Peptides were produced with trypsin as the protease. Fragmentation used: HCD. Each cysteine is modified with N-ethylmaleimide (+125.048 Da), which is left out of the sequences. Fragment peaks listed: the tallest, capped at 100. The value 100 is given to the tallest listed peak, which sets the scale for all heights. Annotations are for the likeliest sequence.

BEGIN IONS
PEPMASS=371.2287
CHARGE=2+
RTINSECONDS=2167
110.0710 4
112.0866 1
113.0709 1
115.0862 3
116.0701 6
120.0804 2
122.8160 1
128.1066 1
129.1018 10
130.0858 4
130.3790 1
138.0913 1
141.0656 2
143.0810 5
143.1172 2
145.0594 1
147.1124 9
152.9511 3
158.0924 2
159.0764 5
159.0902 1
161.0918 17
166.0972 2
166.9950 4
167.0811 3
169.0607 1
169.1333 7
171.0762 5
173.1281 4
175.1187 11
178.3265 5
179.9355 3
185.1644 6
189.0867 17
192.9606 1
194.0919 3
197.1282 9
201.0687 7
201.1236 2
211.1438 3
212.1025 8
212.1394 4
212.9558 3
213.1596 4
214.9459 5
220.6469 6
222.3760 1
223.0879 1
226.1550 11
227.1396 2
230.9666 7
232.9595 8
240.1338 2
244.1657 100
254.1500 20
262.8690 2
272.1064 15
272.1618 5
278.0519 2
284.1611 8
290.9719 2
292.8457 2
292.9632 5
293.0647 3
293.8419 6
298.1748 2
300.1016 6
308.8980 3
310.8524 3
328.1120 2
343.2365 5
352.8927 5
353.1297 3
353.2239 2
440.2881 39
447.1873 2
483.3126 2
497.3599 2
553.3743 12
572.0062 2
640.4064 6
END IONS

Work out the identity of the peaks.
147.1124 = y1 +K, 244.1657 = y2 +P, 343.2365 = y3 +V, 440.2881 = y4 +P, 220.6469 = y4(2+), 553.3743 = y5 +I, 640.4064 = y6 +S, 189.0867 = b2 +TS, 129.1018 = y1-18, 130.0858 = y1-17, 226.1550 = y2-18, 227.1396 = y2-17, 171.0762 = b2-18, 284.1611 = b3-18, 161.0918 = a2, 169.1333 = internal-PV-28, 173.1281 = internal-SI-28, 197.1282 = internal-PV, 201.1236 = internal-SI, 211.1438 = internal-IP, 298.1748 = internal-SIP

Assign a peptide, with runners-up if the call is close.
TSIPVPK (0.99)

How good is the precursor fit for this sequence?
The calculated m/z equals 371.2289; accordingly, the error equals -0.5 ppm.

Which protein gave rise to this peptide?
Phosphotransferase family protein (FGENESH: predicted gene_3.579, A0A0K3CCB8, Rhodotorula toruloides), residues 133 to 139 (shared; other genes: 2).